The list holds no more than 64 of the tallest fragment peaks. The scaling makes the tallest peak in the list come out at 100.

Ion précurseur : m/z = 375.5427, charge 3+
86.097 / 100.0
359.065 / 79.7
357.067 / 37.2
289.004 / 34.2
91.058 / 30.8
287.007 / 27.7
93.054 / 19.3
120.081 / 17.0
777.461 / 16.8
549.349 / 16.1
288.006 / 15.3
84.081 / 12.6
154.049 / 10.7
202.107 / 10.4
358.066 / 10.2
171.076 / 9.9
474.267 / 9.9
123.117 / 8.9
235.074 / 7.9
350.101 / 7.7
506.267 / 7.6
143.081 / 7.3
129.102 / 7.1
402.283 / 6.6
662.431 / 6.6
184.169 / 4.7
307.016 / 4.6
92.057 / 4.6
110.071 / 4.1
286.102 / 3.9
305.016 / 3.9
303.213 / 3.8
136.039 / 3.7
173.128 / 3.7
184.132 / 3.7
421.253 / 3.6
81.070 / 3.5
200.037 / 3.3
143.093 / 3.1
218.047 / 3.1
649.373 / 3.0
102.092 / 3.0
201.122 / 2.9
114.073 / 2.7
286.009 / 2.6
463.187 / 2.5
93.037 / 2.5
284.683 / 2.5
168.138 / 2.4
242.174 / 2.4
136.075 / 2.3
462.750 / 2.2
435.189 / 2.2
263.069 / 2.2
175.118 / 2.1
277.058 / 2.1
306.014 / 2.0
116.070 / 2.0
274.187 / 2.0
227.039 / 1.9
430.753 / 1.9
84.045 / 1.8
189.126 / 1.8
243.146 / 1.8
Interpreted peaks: y2 +RK = 303.213; y3 +V = 402.283; y4 +F = 549.349; y5 +I = 662.431; y6 +D = 777.461; y7²⁺ +M[Oxidation] = 462.750; y8²⁺ +S = 506.267; b2 +IS = 201.122; b4 +M[Oxidation]D = 463.187; y1-H2O = 129.102; y7-CH4SO²⁺ = 430.753; y8-CH4SO²⁺ = 474.267; a2 = 173.128; a4 = 435.189; internal SM[Oxidation]D = 350.101; K-NH3 immonium = 84.081; L/I immonium = 86.097; F immonium = 120.081
Candidate sequences:
- ISM[Oxidation]DIFVRK | 99%
PTMs: oxidation on M3
Calculated monoisotopic mass: 1123.6060 Da
Bonds covered: 7 of 8
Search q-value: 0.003
Protein: Lysine-specific demethylase 4C (KDM4C, Q9H3R0)

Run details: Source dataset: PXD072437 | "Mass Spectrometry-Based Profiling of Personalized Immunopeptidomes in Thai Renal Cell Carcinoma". Derived from Homo sapiens. Recorded for this sample: material: kidney tumour tissue; clinical group: renal cell carcinoma; extract: HLA class I immunopeptides (W6/32 immunoprecipitation); fraction: 5. The peptides were analyzed without enzymatic digestion. Acquired on Q Exactive HF.